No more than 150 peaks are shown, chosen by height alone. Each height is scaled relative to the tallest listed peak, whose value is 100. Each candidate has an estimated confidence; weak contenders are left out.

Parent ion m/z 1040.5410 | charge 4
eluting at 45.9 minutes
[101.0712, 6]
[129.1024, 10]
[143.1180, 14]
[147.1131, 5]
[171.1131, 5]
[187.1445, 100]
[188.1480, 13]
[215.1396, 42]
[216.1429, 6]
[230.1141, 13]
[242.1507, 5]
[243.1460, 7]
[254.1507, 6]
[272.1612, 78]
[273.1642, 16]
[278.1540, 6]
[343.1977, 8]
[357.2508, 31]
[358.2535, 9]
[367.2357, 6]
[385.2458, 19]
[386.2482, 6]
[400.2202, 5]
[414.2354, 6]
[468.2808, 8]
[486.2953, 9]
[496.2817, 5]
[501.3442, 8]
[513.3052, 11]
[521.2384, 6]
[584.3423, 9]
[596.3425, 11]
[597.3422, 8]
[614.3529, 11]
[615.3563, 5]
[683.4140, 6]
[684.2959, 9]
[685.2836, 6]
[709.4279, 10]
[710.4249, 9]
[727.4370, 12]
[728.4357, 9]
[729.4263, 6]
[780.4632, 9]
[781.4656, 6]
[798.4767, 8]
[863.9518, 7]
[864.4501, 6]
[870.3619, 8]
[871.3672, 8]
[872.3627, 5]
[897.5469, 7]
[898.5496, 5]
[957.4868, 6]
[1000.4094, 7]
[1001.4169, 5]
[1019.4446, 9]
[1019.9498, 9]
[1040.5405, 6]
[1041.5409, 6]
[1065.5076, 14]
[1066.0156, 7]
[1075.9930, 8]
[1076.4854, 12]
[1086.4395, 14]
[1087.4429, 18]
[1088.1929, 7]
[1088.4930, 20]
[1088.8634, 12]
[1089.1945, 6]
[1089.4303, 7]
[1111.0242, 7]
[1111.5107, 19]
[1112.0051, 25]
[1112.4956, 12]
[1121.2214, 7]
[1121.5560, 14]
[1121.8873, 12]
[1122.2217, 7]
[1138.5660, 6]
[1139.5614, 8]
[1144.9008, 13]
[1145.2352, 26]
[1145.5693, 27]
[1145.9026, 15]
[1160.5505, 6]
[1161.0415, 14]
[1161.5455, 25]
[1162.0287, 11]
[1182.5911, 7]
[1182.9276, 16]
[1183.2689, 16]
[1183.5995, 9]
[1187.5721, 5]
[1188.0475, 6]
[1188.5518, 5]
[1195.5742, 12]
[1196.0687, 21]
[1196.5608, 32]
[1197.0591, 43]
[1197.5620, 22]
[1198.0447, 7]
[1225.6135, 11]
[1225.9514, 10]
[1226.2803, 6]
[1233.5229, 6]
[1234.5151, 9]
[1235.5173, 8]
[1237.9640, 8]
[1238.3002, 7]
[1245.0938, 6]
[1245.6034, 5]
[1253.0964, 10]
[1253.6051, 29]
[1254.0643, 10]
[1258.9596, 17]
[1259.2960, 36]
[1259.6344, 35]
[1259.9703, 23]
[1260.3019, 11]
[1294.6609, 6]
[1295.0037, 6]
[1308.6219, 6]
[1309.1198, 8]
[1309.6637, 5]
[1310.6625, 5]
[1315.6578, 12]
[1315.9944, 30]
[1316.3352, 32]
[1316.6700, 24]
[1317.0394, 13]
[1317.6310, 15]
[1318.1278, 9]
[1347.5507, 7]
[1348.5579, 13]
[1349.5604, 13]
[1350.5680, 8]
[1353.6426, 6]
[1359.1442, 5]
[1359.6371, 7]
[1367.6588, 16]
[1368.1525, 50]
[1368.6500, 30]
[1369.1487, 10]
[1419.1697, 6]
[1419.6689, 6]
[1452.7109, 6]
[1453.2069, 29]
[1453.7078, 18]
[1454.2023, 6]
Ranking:
  TLGITQLAVAINKMDTVNFSEADYNEMKKM[+15.9949]LGDQLLK (prob. 0.50)
  TLGITQLAVAINKMDTVNFSEADYNEM[+15.9949]KKMLGDQLLK (prob. 0.40)
Source protein: Elongation factor 1-alpha (tuf, Q6LXI1) | Residues: 138-174 | Taxon: Methanococcus maripaludis
Marked peaks under the best match: 101.0712 Q immonium, 129.1024 y1-H2O, 147.1131 y1, 187.1445 y3++, 215.1396 b2, 216.1429 b2 isotope, 242.1507 internal AVA, 254.1507 b3-H2O, 272.1612 b3, 273.1642 b3 isotope, 343.1977 internal ITQ, 357.2508 a4, 358.2535 a4 isotope, 367.2357 b4-H2O, 385.2458 b4, 386.2482 b4 isotope, 400.2202 internal GITQ, 414.2354 internal TQLA, 468.2808 b5-H2O, 486.2953 b5, 501.3442 y4, 596.3425 b6-H2O, 597.3422 b6-H2O isotope, 614.3529 b6, 615.3563 b6 isotope, 709.4279 b7-H2O, 710.4249 b7-H2O isotope, 727.4370 b7, 728.4357 b7 isotope, 780.4632 b8-H2O, 781.4656 b8-H2O isotope, 798.4767 b8, 863.9518 y14++, 864.4501 y14++ isotope, 897.5469 b9, 898.5496 b9 isotope, 1040.5405 prec++++, 1088.1929 y28+++, 1121.2214 y29+++, 1121.5560 y29+++ isotope, 1121.8873 y29+++ 2nd isotope, 1122.2217 y29+++ 3rd isotope, 1138.5660 y19++, 1144.9008 y30+++, 1145.2352 y30+++ isotope, 1145.5693 y30+++ 2nd isotope, 1145.9026 y30+++ 3rd isotope, 1182.5911 y31+++, 1182.9276 y31+++ isotope, 1183.2689 y31+++ 2nd isotope, 1183.5995 y31+++ 3rd isotope, 1195.5742 y20++, 1196.0687 y20++ isotope, 1196.5608 y20++ 2nd isotope, 1197.0591 y20++ 3rd isotope, 1245.0938 y21++, 1245.6034 y21++ isotope, 1258.9596 y33+++, 1259.2960 y33+++ isotope, 1259.6344 y33+++ 2nd isotope, 1259.9703 y33+++ 3rd isotope, 1315.6578 y35+++, 1315.9944 y35+++ isotope, 1316.3352 y35+++ 2nd isotope, 1316.6700 y35+++ 3rd isotope

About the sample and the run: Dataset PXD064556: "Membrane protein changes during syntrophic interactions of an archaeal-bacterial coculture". The study's record names Nitratidesulfovibrio vulgaris str. Hildenborough and Methanococcus maripaludis S2. Sample conditions: treatment: monoculture; material: whole cells; medium: CCMA medium, anaerobic, 37 °C; time: stationary phase. Digest: trypsin. Tandem mass spectra were obtained on Orbitrap Exploris 480 by means of HCD fragmentation.